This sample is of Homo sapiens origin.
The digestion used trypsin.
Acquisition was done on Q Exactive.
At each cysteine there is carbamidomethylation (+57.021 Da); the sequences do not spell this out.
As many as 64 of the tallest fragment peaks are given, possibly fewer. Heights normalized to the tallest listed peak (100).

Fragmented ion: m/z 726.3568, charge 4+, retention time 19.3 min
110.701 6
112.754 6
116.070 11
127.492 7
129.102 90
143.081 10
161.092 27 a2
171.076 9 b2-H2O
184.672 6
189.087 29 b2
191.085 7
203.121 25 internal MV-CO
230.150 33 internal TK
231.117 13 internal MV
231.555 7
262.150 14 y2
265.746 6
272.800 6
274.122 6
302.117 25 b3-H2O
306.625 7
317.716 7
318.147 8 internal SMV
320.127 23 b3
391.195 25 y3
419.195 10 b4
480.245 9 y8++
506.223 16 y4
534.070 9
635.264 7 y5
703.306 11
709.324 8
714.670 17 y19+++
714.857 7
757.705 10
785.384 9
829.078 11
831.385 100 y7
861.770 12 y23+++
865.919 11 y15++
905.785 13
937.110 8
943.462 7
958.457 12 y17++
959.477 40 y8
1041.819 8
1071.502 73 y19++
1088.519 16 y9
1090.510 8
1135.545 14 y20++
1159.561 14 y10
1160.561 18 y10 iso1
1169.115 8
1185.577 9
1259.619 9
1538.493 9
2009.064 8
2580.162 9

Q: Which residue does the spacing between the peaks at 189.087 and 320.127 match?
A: With a residue mass of 131.040, methionine (M) matches the gap of 131.040.

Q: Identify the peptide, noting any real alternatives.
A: TSMVITKPEGQEQSQVAEKPVEDESR, 99%